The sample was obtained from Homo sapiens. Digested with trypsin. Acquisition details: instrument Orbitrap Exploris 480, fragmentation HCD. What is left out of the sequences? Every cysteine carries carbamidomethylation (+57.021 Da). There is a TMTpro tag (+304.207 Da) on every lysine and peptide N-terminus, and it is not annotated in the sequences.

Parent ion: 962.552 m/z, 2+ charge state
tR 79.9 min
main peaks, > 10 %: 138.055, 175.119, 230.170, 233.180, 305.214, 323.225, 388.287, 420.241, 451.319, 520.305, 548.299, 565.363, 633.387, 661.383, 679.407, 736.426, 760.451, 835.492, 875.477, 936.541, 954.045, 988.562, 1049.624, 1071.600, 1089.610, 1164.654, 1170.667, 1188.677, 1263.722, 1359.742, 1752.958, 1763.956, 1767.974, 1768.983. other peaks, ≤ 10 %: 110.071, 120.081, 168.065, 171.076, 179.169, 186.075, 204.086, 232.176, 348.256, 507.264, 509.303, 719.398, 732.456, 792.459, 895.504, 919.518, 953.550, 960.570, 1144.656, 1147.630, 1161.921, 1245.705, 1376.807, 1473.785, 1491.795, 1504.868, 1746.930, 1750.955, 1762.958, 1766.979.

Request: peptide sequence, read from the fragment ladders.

A neutral mass of 1923.089 Da follows from the precursor at m/z 962.552 with charge 2+.

y ladder (C-terminus first), start = water + proton (19.018):
y1 451.319: +432.301 = K(+304.21)
y2 565.363: +114.044 = N
y3 679.407: +114.044 = N
y4 736.426: +57.019 = G
y5 835.492: +99.066 = V
y6 936.541: +101.049 = T
y7 1049.624: +113.083 = L/I
y8 1164.654: +115.030 = D
y9 1263.722: +99.068 = V
y10 1376.807: +113.085 = L/I
y11 1504.868: +128.061 = Q
Going from the last y ion to the whole peptide (MH+): 419.23 = D with the terminal +304.21

b series read N-terminus first; origin at a proton (1.007):
b1 420.241: +419.234 = D with the terminal +304.21
b2 548.299: +128.058 = Q
b3 661.383: +113.084 = L/I
b4 760.451: +99.068 = V
b5 875.477: +115.026 = D
b6 988.562: +113.085 = L/I
b7 1089.610: +101.048 = T
b8 1188.677: +99.067 = V
b9 1245.705: +57.028 = G
b10 1359.742: +114.037 = N
b11 1473.785: +114.043 = N
Going from the last b ion to the whole peptide (MH+ minus water): 432.30 = K(+304.21)

Calculated mass 1923.092 Da; matched peptide DQIVDLTVGNNK. The ladders do not distinguish L from I.

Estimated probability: 0.99
What each peak is: y1 +K 451.32, y2 +N 565.36, y3 +N 679.41, y4 +G 736.43, y5 +V 835.49, y6 +T 936.54, y7 +L 1049.62, y8 +D 1164.65, y9 +V 1263.72, y10 +I 1376.81, y11 +Q 1504.87, b1 +D 420.24, b2 +Q 548.30, b3 +I 661.38, b4 +V 760.45, b5 +D 875.48, b6 +L 988.56, b7 +T 1089.61, b8 +V 1188.68, b9 +G 1245.71, b10 +N 1359.74, b11 +N 1473.79, y4-NH3 719.40, y6-NH3 919.52, y8-NH3 1147.63, b7-H2O 1071.60, b8-H2O 1170.67, a2 520.31, a3 633.39, a4 732.46, a6 960.57, parent-H2O^2 953.55, parent-NH3^2 954.05, tag ion 305.21